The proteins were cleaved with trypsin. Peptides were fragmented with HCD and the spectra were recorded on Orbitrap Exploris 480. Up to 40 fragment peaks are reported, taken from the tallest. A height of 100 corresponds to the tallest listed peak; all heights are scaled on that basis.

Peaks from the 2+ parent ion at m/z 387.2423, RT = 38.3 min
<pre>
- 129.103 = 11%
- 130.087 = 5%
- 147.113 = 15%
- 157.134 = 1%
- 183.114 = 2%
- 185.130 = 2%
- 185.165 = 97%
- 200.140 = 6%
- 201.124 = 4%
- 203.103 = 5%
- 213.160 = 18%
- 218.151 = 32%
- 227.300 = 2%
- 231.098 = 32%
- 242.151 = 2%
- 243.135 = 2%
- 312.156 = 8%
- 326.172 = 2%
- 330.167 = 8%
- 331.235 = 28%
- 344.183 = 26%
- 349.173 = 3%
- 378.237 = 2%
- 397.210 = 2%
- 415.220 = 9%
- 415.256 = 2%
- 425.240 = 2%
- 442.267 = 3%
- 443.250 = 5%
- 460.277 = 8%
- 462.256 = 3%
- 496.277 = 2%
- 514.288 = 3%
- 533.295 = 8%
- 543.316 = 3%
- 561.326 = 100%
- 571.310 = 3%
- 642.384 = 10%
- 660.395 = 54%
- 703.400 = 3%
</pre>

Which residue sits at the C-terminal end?
The residue is lysine (K).

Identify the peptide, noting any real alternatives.
IVTELAK
Confidence: very strong, 99%

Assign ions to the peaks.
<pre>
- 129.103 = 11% y1-H2O
- 130.087 = 5% y1-NH3
- 147.113 = 15% y1
- 157.134 = 1% internal LA-CO
- 183.114 = 2% ?
- 185.130 = 2% internal LA
- 185.165 = 97% a2
- 200.140 = 6% y2-H2O
- 201.124 = 4% y2-NH3
- 203.103 = 5% internal TE-CO
- 213.160 = 18% b2
- 218.151 = 32% y2
- 227.300 = 2% ?
- 231.098 = 32% internal TE
- 242.151 = 2% ?
- 243.135 = 2% internal EL
- 312.156 = 8% internal VTE-H2O
- 326.172 = 2% internal TEL-H2O
- 330.167 = 8% internal VTE
- 331.235 = 28% y3
- 344.183 = 26% internal TEL
- 349.173 = 3% ?
- 378.237 = 2% prec-H2O^2+
- 397.210 = 2% ?
- 415.220 = 9% internal TELA
- 415.256 = 2% a4
- 425.240 = 2% b4-H2O
- 442.267 = 3% y4-H2O
- 443.250 = 5% b4
- 460.277 = 8% y4
- 462.256 = 3% ?
- 496.277 = 2% ?
- 514.288 = 3% ?
- 533.295 = 8% ?
- 543.316 = 3% y5-H2O
- 561.326 = 100% y5
- 571.310 = 3% ?
- 642.384 = 10% y6-H2O
- 660.395 = 54% y6
- 703.400 = 3% ?
</pre>

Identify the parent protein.
Guanine nucleotide-binding protein-like NSN1 (NSN1, Q9M8Z5), residues 419 to 425; number of other genes with the same peptide: 3.

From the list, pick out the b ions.
b2 and b4.